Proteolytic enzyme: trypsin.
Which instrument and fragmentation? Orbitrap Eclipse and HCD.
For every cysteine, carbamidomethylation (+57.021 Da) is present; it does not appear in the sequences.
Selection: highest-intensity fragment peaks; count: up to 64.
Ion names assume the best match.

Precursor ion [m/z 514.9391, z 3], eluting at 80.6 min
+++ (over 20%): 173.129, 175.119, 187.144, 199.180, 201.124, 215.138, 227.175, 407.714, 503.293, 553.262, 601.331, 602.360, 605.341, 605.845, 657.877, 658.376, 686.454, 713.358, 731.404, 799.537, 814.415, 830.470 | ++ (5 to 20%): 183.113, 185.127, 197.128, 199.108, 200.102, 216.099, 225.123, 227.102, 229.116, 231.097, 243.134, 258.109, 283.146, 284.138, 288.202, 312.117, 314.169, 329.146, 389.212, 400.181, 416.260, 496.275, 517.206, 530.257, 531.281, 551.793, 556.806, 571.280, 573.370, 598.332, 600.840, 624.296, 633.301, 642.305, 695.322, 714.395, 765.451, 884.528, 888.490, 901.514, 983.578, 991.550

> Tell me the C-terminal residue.
Arginine, written R.

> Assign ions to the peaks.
[(731.404, "y6"), (503.293, "y4"), (602.360, "y5"), (215.138, "a2"), (175.119, "y1"), (830.470, "y7"), (553.262, "b5-H2O"), (713.358, "b7"), (624.296, "b6-H2O"), (288.202, "y2"), (416.260, "y3"), (329.146, "internal-AQE"), (314.169, "b3"), (400.181, "internal-AQEA"), (642.305, "b6"), (243.134, "b2"), (901.514, "y8"), (571.280, "b5"), (225.123, "b2-H2O"), (695.322, "b7-H2O")]

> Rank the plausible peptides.
EIAQEAAVEVSQLR
Posterior probability: 99%

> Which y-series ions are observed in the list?
y1, y2, y3, y4, y5, y6, y7 and y8.

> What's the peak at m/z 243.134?
For m/z 243.134, the assignment is b2: the first 2 residues (EI), charge 1+.

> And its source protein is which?
Cytochrome b-c1 complex subunit Rieske, mitochondrial (LOC100759002, A0A8C2LKR8), residues 183 to 196; the same sequence is also encoded elsewhere (other genes: 1).

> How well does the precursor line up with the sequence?
The computed m/z is 514.9423; the error is therefore -6.1 ppm.